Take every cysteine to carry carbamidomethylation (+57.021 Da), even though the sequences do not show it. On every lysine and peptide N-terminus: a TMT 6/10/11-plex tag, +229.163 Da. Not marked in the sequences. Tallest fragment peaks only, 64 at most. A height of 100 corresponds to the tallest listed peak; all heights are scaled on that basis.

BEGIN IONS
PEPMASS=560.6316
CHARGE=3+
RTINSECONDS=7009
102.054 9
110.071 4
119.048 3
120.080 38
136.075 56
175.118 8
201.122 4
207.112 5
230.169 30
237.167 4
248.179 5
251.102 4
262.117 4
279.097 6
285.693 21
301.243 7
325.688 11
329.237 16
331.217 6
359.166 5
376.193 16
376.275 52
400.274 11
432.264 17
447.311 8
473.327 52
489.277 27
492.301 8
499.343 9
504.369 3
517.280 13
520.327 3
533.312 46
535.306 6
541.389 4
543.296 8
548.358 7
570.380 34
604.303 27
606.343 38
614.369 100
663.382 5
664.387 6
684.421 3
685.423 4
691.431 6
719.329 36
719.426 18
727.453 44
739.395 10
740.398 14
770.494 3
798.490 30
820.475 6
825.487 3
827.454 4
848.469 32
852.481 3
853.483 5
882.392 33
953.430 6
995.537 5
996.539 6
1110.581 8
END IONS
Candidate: VAVDLAYDDISNR
Match confidence: 99%
Elemental formula: C70[13C]4H119N18[15N]O25
Precursor mass error: +0.0 ppm
Intensity explained: 47%
Bond coverage: 11 of 12
Source protein: EGF-like domain-containing protein (LRP2, A0ABI8A380)
Taxon: Felis catus
Order taken from the database: S11-N12
Peak annotations: imm. Y (136.075), y1 (175.118), internal-IS (201.122), cleaved tag (230.169), internal-YD-CO (251.102), internal-YD (279.097), a1 (301.243), b1 (329.237), y3-NH3 (359.166), y3 (376.193), b2 (400.274), y4 (489.277), b3 (499.343), y5 (604.303), b4 (614.369), y6 (719.329), b5 (727.453), a6 (770.494), b6 (798.490), y7 (882.392), y8 (953.430)
Apparently also in the isolation window: VYNIEFNPPK (3+, m/z 560.32): y1 (376.275), y2 (473.327), b2 (492.301), y3 (570.380), b3 (606.343), y4 (684.421), b4 (719.426), b5 (848.469), b6 (995.537)

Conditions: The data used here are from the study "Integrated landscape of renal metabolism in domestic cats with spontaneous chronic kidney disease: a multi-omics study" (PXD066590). The analysed material came from Felis catus. The sample: material: kidney cortex. The peptides come from proteins digested with trypsin. The experiment used Orbitrap Fusion Lumos as its mass spectrometer.